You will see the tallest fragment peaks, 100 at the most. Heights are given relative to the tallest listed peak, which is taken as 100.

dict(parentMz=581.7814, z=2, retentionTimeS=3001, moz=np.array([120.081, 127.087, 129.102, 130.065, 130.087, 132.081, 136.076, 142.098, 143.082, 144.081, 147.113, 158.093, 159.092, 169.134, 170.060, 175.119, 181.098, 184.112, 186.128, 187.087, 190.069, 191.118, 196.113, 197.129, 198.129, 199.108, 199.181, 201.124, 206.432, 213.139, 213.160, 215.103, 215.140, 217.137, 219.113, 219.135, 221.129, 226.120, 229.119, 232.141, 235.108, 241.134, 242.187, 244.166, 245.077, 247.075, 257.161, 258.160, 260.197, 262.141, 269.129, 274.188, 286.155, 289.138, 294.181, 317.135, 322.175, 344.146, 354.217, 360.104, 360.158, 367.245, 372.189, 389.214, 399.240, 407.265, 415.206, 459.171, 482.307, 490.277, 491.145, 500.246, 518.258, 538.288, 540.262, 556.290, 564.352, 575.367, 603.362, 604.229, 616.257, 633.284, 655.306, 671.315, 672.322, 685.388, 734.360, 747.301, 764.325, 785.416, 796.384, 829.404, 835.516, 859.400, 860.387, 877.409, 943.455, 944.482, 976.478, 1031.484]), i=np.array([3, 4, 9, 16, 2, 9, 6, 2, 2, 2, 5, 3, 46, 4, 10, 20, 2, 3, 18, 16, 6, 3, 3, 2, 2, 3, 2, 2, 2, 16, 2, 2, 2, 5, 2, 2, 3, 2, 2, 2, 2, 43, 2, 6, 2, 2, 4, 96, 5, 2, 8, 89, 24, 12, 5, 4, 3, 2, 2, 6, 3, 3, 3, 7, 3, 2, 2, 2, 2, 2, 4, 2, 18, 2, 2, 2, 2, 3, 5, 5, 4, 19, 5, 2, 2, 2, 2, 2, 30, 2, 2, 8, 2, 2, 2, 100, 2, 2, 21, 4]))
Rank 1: WVLMDEDVR (prob. 0.99)
Elemental formula: C51H79N13O16S
Theoretical neutral mass: 1161.5488 Da
Explained intensity: 61%
Bonds covered: 8 of 8
Protein match: Neutrophil cytosol factor 4 (NCF4, Q15080)
Position in protein: 122-130
Organism: Homo sapiens
Measured neutral mass: 1161.548 Da
Explained peaks: 158.093 -> y1-NH3; 159.092 -> immonium W; 175.119 -> y1; 213.160 -> VL internal; 215.103 -> DV internal; 245.077 -> DE internal; 247.075 -> MD internal; 257.161 -> y2-NH3; 258.160 -> a2; 274.188 -> y2; 286.155 -> b2; 344.146 -> EDV internal; 360.104 -> DED internal; 360.158 -> LMD internal; 372.189 -> y3-NH3; 389.214 -> y3; 399.240 -> b3; 459.171 -> DEDV internal; 491.145 -> MDED internal; 500.246 -> y4-H2O; 518.258 -> y4; 616.257 -> y5-NH3; 633.284 -> y5; 747.301 -> y6-NH3; 764.325 -> y6; 859.400 -> y7-H2O; 860.387 -> y7-NH3; 877.409 -> y7; 976.478 -> y8

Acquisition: Sample organism: Homo sapiens. Recorded for this sample: clinical group: histologically normal; time: adult; material: monocytes; extract: basic reversed-phase peptide fractionation; method: basic reversed-phase fractionation, LTQ Orbitrap Elite; fraction: 11. Tandem mass spectra were obtained by HCD.